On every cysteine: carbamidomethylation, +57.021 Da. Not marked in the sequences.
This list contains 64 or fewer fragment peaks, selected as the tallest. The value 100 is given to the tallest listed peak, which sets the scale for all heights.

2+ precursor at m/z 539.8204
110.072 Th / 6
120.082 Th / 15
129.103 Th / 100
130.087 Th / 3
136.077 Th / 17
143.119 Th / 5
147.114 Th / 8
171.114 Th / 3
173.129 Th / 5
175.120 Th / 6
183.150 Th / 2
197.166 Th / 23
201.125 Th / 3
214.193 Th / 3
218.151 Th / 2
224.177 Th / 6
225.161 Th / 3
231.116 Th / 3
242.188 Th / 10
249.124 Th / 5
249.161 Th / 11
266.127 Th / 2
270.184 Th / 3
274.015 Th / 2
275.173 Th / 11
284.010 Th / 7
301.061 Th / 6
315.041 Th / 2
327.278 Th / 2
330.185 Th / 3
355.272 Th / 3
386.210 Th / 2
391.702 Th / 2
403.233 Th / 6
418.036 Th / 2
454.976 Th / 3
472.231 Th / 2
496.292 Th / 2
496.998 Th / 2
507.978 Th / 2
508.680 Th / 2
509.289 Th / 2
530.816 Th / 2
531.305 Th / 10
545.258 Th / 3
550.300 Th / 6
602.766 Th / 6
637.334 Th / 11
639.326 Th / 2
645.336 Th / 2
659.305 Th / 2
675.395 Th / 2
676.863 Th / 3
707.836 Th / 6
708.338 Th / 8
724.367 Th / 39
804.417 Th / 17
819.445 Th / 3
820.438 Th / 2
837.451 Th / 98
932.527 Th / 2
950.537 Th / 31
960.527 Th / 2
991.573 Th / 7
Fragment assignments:
imm F	120.082
y1-H2O	129.103
y1-NH3	130.087
y1	147.114
y2-NH3	201.125
a2	214.193
y2	218.151
b2-H2O	224.177
b2-NH3	225.161
b2	242.188
y3	275.173
a3	327.278
b3	355.272
y4-NH3	386.210
y4	403.233
precursor-H2O++	530.816
precursor-NH3++	531.305
y5	550.300
y6	637.334
y7	724.367
y8-H2O	819.445
y8	837.451
b9	932.527
y9	950.537
What it could be:
- KILSSFQGAK	99%
Calculated monoisotopic mass: 1077.6182 Da
Precursor error: +7.4 ppm
Cleavages seen: 9 of 9
Organism: Homo sapiens
Order taken from the database: none

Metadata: Material from Homo sapiens was analysed. Fragmentation technique: HCD.